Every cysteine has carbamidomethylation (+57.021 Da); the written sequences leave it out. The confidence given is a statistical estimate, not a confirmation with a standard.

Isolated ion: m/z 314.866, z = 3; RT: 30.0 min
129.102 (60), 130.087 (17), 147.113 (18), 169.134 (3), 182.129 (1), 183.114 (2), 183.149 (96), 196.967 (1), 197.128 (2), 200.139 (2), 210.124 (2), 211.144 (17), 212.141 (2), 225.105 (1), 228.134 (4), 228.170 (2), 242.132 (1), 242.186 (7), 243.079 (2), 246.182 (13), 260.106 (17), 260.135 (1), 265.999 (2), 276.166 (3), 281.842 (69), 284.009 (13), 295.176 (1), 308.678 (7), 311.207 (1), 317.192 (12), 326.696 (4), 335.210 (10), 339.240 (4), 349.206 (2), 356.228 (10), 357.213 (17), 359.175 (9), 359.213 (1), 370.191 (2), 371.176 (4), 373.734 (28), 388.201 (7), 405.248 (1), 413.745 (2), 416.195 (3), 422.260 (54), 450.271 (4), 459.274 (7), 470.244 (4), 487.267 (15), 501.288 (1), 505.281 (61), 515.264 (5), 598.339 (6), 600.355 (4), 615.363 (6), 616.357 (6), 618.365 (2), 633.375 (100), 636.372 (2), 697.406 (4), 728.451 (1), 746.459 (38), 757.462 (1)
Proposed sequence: VPIKMQVK, confident
Theoretical neutral mass: 941.5732 Da
Species: Homo sapiens
Order not fixed by the main ion series: M5-Q6
Annotated peaks:
129.102 60 y1-H2O
130.087 17 y1-NH3
147.113 18 y1
169.134 3 a2
182.129 1 unknown
183.114 2 unknown
183.149 96 unknown
196.967 1 unknown
197.128 2 b2
200.139 2 internal QV-CO
210.124 2 unknown
211.144 17 b4-NH3(2+)
212.141 2 unknown
225.105 1 unknown
228.134 4 internal QV
228.170 2 y2-H2O
242.132 1 unknown
242.186 7 internal IK
243.079 2 unknown
246.182 13 y2
260.106 17 internal MQ
260.135 1 unknown
265.999 2 unknown
276.166 3 unknown
281.842 69 y7(3+)
284.009 13 unknown
295.176 1 unknown
308.678 7 y5-NH3(2+)
311.207 1 unknown
317.192 12 y5(2+)
326.696 4 unknown
335.210 10 unknown
339.240 4 internal PIK
349.206 2 b6(2+)
356.228 10 y3-H2O
357.213 17 y3-NH3
359.175 9 internal MQV
359.213 1 unknown
370.191 2 unknown
371.176 4 unknown
373.734 28 y6(2+)
388.201 7 internal KMQ
405.248 1 unknown
413.745 2 y7-NH3(2+)
416.195 3 unknown
422.260 54 y7(2+)
450.271 4 unknown
459.274 7 unknown
470.244 4 unknown
487.267 15 y4-H2O
501.288 1 internal IKMQ
505.281 61 y4
515.264 5 unknown
598.339 6 internal PIKMQ
600.355 4 unknown
615.363 6 unknown
616.357 6 unknown
618.365 2 unknown
633.375 100 y5
636.372 2 unknown
697.406 4 b6
728.451 1 unknown
746.459 38 y6
757.462 1 unknown

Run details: Sample from Homo sapiens. Digested with trypsin. The fragmentation method was HCD.